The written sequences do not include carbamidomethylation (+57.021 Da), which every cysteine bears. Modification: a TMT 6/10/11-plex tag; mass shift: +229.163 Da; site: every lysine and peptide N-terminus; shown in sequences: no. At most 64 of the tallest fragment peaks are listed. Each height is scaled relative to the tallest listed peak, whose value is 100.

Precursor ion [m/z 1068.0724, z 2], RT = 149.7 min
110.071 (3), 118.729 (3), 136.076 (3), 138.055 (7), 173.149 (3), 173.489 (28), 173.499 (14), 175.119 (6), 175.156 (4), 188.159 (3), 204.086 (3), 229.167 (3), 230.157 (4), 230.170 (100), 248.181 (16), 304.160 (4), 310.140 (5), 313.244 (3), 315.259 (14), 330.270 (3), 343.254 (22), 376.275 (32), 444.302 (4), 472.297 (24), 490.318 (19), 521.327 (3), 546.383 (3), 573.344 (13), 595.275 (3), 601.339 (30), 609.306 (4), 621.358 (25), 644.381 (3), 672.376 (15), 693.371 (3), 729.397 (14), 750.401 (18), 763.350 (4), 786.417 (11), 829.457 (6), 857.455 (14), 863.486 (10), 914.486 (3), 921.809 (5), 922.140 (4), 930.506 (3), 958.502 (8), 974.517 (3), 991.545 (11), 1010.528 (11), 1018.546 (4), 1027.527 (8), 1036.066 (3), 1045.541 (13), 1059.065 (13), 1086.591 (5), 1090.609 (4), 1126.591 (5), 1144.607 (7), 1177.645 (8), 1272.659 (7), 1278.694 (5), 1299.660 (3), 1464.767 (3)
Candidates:
1) LEEAGGATSVQIEMNK - 99%
Mods: only the fixed ones
Precursor error: -2.0 ppm
Explained intensity: 73%
Backbone bonds with an ion: 15 of 15
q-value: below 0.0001
Precursor neutral mass: 2134.130 Da
Order not fixed by the main ion series: none
Ions assigned:
| m/z | ion |
|---|---|
| 230.170 | whole tag |
| 315.259 | a1 |
| 343.254 | b1 |
| 376.275 | y1 |
| 444.302 | a2 |
| 472.297 | b2 |
| 490.318 | y2 |
| 573.344 | a3 |
| 601.339 | b3 |
| 621.358 | y3 |
| 644.381 | a4 |
| 672.376 | b4 |
| 729.397 | b5 |
| 750.401 | y4 |
| 786.417 | b6 |
| 829.457 | a7 |
| 857.455 | b7 |
| 863.486 | y5 |
| 930.506 | a8 |
| 958.502 | b8 |
| 974.517 | y6-NH3 |
| 991.545 | y6 |
| 1027.527 | b9-H2O |
| 1045.541 | b9 |
| 1059.065 | p-H2O++ |
| 1090.609 | y7 |
| 1126.591 | b10-H2O |
| 1144.607 | b10 |
| 1177.645 | y8 |
| 1272.659 | b11 |
| 1278.694 | y9 |

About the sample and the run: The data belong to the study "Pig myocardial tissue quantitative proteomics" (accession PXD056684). Taxon: Sus scrofa domesticus. The sample: strain: Large White; material: myocardial tissue. Enzyme used for proteolysis: trypsin. Acquisition: HCD on Orbitrap Fusion.